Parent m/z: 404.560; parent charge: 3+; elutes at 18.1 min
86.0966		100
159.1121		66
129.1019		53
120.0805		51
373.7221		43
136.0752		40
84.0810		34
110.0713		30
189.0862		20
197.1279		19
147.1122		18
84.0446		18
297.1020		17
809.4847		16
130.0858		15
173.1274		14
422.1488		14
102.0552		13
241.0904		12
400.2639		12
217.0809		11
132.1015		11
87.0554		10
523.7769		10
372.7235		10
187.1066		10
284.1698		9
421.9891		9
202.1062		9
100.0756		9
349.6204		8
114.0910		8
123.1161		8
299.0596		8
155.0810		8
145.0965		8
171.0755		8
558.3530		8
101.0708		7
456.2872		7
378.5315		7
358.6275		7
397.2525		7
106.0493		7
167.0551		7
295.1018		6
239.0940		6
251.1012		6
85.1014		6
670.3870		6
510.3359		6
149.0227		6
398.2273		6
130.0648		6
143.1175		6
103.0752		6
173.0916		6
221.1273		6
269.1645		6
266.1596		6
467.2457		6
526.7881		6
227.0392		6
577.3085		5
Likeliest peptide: SVSEGELILHK (high, 99%)
Modifications: none
Monoisotopic mass: 1210.6558 Da
Intensity explained: 43%
Backbone bonds with an ion: 6 of 10
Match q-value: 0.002
Protein: FAST kinase domain-containing protein 5, mitochondrial (FASTKD5, Q7L8L6)
Location: 140-150
Species: Homo sapiens
Order not fixed by the main ion series: S1-V2, S3-E4, G5-L7
Explained peaks: 147.1122 [y(1) +K]; 284.1698 [y(2) +H]; 397.2525 [y(3) +L]; 510.3359 [y(4) +I]; 809.4847 [y(7) +GEL]; 187.1066 [b(2) +SV]; 129.1019 [y(1)-H2O]; 130.0858 [y(1)-NH3]; 266.1596 [y(2)-H2O]; 159.1121 [a(2)]; 84.0446 [imm(E-H2O)]; 84.0810 [imm(K-NH3)]; 86.0966 [imm(L/I)]; 102.0552 [imm(E)]; 110.0713 [imm(H)]

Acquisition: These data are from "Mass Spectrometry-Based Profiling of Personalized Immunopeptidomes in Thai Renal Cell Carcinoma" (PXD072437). Sample source (organism): Homo sapiens. Sample details: material: kidney tumour tissue; clinical group: renal cell carcinoma; extract: HLA class I immunopeptides (W6/32 immunoprecipitation); fraction: 2. No protease was added before measurement. Acquisition was done on Q Exactive HF.